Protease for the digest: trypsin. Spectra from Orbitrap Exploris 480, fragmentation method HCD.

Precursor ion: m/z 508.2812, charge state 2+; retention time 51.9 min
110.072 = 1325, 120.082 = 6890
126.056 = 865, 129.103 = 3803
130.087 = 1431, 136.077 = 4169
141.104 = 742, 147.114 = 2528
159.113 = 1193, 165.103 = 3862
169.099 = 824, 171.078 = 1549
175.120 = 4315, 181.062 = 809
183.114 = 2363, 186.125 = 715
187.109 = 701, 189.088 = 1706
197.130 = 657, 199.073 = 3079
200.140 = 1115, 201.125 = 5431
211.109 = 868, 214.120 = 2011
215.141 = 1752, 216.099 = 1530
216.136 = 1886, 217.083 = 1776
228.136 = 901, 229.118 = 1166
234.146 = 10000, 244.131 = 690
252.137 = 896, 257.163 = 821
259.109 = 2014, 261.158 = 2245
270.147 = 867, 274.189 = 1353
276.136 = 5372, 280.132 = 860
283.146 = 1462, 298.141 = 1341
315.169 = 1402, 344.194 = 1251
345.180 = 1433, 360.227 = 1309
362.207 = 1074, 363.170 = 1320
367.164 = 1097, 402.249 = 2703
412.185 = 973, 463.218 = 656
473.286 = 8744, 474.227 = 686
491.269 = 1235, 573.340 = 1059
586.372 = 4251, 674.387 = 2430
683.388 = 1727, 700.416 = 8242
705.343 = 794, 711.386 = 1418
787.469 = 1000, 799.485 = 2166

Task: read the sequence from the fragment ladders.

Precursor neutral mass is 1014.548 Da (m/z 508.2812, charge state 2+).

y series, C-terminal end first, starting from the mass of water plus a proton (19.018):
y1 175.120: +156.102 = R
y2 274.189: +99.069 = V
y3 402.249: +128.060 = Q
y4 473.286: +71.037 = A
y5 586.372: +113.086 = L/I
y6 700.416: +114.044 = N
y7 799.485: +99.069 = V
Gap between the last y ion and the whole peptide (MH+): 216.07 = a gap consistent with D + T, or E + S

Combined: [216.07]VNLAQVR. These steps give only the mass of each gap. I and L are not distinguished.

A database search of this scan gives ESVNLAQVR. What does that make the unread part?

- ES: calculated 216.075, observed 216.07
Whole peptide: calculated 1014.546 Da, measured 1014.548.

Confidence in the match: very high
Assignments: 175.120 y1 | 189.088 a2 | 199.073 b2-18 | 217.083 b2 | 257.163 y2-17 | 274.189 y2 | 298.141 b3-18 | 402.249 y3 | 412.185 b4-18 | 473.286 y4 | 586.372 y5 | 683.388 y6-17 | 700.416 y6 | 799.485 y7